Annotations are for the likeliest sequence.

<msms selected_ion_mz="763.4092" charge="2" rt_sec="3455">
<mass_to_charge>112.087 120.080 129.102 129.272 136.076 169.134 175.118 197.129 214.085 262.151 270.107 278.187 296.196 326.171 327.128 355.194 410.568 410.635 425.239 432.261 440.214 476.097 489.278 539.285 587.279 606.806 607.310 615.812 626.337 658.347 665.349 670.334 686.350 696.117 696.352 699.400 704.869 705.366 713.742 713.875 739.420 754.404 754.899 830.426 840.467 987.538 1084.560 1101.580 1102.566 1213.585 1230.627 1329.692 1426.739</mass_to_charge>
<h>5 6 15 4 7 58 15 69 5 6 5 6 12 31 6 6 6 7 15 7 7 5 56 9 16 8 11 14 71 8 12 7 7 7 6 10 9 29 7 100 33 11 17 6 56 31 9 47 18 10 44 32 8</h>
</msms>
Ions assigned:
ion	m/z
y1	175.12
y2	262.15
y4	432.26
y5	489.28
y6	626.34
y7	739.42
y8	840.47
y9	987.54
y10	1101.58
y11	1230.63
y11^2+	615.81
y12	1329.69
y12^2+	665.35
y13	1426.74
y13^2+	713.88
b2	197.13
b3	296.20
b4	425.24
b5	539.29
b6	686.35
y10-NH3	1084.56
y11-NH3	1213.59
y11-H2O^2+	606.81
y13-H2O^2+	704.87
y13-NH3^2+	705.37
b3-H2O	278.19
a2	169.13
parent-H2O^2+	754.40
parent-NH3^2+	754.90
int(PVE)	326.17
int(PVEN)	440.21
int(PVENF)	587.28
immonium R-NH3	112.09
immonium F	120.08
y11-H2O^2+ isotope	607.31
Best candidate: VPVENFTIHGGLSR 0.99
Elemental formula: C68H108N20O20 | Theoretical neutral mass: 1524.8049 Da | Precursor error: -0.7 ppm | Matched intensity: 86% | Cleavages seen: 12 of 13 | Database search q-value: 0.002 | Source protein: 2-oxoglutarate dehydrogenase complex component E1 (Ogdh, Q60597) | Protein positions: 624-637 | Taxon: Mus musculus | Cleavage: one end was not made by the enzyme | Order not shown by the fragments: G11-L12

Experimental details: Sample origin: Mus musculus. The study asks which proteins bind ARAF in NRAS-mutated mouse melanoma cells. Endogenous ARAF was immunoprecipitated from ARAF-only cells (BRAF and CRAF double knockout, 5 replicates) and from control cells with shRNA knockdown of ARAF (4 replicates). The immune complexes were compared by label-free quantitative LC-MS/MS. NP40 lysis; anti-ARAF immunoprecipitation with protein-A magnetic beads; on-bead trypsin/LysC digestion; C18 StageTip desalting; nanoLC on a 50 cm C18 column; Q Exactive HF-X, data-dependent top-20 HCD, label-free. Sample details: strain: NRAS-mutated mouse melanoma cells; material: cultured melanoma cells; medium: HAM F-12 with 10% fetal bovine serum; extract: anti-ARAF immunoprecipitation, on-bead tryptic digest. The protein sample was treated with trypsin for digestion. Fragmentation by HCD; spectra measured on Q Exactive HF-X.